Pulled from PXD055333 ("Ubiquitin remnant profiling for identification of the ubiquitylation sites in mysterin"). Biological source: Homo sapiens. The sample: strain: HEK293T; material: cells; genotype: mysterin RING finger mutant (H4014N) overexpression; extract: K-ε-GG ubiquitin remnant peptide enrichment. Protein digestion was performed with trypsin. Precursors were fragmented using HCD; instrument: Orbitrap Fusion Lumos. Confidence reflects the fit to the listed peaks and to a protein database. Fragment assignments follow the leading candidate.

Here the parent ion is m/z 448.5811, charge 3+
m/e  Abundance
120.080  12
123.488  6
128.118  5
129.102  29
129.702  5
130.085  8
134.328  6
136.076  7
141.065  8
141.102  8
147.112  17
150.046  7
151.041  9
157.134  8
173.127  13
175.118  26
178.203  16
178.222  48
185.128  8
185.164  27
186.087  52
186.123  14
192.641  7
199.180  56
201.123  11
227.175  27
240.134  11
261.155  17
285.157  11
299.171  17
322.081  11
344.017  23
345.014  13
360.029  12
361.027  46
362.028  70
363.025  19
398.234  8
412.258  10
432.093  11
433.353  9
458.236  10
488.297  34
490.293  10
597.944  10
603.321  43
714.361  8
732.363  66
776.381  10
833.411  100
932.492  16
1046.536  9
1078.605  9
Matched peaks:
- y1 +R, 175.118
- y3 +AK(gg), 488.297
- y4 +D, 603.321
- y5 +E, 732.363
- y6 +T, 833.411
- y7 +V, 932.492
- y8 +N, 1046.536
- b2 +IL, 227.175
- b4 +AN, 412.258
- y5-H2O, 714.361
- y7-NH3++, 458.236
- a2, 199.180
- int(ANV), 285.157
- int(LAN), 299.171
Best hit: ILANVTEDAK(gg)R, 0.99
PTMs: a diglycine remnant of ubiquitin on K10; Chemical formula: C56H98N18O20; Theoretical neutral mass: 1342.7205 Da; Share of listed intensity explained: 41%; Backbone bonds with an ion: 8 of 10; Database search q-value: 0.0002; From protein: E3 ubiquitin-protein ligase RNF213 (RNF213, Q63HN8); Protein positions: 1070-1080; Precursor neutral mass: 1342.721 Da